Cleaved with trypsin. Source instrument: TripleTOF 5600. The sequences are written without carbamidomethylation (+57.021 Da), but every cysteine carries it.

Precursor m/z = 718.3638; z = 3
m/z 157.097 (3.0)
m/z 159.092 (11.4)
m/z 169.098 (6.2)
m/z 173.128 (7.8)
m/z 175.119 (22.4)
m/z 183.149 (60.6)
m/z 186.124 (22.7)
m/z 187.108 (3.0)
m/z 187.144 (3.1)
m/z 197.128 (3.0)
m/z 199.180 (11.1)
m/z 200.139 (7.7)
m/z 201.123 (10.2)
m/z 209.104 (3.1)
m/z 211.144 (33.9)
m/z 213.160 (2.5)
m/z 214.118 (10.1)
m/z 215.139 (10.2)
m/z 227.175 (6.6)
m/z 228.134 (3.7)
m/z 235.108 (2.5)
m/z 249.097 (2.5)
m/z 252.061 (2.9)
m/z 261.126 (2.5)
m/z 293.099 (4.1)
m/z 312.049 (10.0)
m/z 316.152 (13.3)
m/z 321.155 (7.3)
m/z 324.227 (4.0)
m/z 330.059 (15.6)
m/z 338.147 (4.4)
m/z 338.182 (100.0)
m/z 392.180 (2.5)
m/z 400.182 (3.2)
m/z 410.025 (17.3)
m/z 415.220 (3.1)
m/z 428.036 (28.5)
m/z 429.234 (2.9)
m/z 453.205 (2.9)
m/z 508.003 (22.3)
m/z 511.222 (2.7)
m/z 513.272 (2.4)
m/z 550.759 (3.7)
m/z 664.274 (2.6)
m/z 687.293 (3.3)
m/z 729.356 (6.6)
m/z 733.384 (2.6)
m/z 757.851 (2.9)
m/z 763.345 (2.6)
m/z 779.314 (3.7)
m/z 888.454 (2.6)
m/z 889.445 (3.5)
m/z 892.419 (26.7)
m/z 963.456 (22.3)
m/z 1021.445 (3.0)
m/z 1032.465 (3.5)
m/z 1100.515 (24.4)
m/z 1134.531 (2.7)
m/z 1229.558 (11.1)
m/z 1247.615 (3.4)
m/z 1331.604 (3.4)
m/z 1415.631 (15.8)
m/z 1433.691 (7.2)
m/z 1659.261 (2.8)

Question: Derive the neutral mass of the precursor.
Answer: Neutral mass = 3 × (m/z − 1.00728) = 2152.070 Da.

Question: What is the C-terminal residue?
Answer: Arginine (R).

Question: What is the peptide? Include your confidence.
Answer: PLLTVDVWEHAYYIDYR
Probability: 99%
Other candidates: none

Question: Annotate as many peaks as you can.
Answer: 338.182 -> y2, 183.149 -> a2, 211.144 -> b2, 892.419 -> y6, 1100.515 -> y8, 175.119 -> y1, 963.456 -> y7, 1415.631 -> y10, 316.152 -> int(TVD), 159.092 -> immonium W, 199.180 -> int(LL-CO), 1229.558 -> y9, 201.123 -> int(TV), 215.139 -> int(LT), 173.128 -> int(TV-CO), 321.155 -> y2-NH3, 729.356 -> y5, 227.175 -> int(LL), 338.147 -> int(EHA), 324.227 -> b3, 550.759 -> y8^2, 187.144 -> int(LT-CO), 415.220 -> int(TVDV), 209.104 -> int(HA), 197.128 -> int(LT-H2O), 453.205 -> y3, 429.234 -> int(LTVD), 757.851 -> y11^2, 235.108 -> int(AY), 392.180 -> int(YID)

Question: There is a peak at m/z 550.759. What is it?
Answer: The ion y8^2 accounts for m/z 550.759: the last 8 residues (HAYYIDYR), charge 2+.